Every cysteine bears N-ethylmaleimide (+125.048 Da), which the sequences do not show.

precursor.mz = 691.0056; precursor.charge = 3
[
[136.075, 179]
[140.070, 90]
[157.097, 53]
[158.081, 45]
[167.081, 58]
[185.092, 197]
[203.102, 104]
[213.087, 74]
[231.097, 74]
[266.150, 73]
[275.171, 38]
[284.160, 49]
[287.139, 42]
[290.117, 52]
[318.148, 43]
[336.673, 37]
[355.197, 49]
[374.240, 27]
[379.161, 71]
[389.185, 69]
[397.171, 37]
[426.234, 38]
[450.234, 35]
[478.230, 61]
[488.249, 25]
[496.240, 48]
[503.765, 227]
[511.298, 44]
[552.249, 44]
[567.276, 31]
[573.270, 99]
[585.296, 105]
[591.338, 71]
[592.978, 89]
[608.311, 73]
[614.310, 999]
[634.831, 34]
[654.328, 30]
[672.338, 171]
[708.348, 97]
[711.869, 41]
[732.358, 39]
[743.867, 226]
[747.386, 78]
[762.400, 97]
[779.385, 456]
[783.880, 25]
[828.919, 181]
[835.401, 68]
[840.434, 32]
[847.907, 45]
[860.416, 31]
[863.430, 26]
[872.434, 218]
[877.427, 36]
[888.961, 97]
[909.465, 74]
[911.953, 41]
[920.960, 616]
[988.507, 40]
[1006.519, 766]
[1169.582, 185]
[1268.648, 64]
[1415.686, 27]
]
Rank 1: ETPSVAAM(ox)VYPFGGHHVQK (0.99)
PTMs: oxidation on M8 | Elemental formula: C93H139N25O27S | Precursor mass error: -2.1 ppm | Intensity explained: 83% | Neutral mass: 2069.995 Da | Order not fixed by the main ion series: E1-T2, G13-H15, Q18-K19
Peak annotations:
136.075 Y immonium
157.097 PS-CO internal
167.081 PS-H2O internal
185.092 PS internal
203.102 a2+
213.087 b2-H2O+
231.097 b2+
266.150 PSV-H2O internal
275.171 y2+
284.160 PSV internal
290.117 AAM(ox) internal
318.148 AM(ox)V internal
355.197 PSVA internal
374.240 y3+
389.185 VAAM(ox) internal
397.171 b4-H2O+
426.234 PSVAA internal
496.240 b5-H2O+
503.765 y9++
511.298 y4+
567.276 b6-H2O+
573.270 PSVAAM(ox) internal
614.310 y17+++
634.831 y11++
708.348 y12++
711.869 y13-CH4SO++
743.867 y13++
747.386 y14-CH4SO++
762.400 y7+
779.385 y14++
828.919 y15++
840.434 y16-CH4SO++
863.430 y16-H2O++
872.434 y16++
888.961 y17-CH4SO++
909.465 y8+
911.953 y17-H2O++
920.960 y17++
1006.519 y9+
1169.582 y10+
1268.648 y11+
1415.686 y12+

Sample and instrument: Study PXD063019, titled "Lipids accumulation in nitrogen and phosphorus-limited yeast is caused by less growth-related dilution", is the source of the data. Species listed for the study: Yarrowia lipolytica and Rhodotorula toruloides. Sample details: strain: IFO0880; material: cells; method: label-free data-dependent acquisition, Orbitrap Fusion Lumos. Proteins were proteolysed with trypsin. Fragmentation mode: HCD.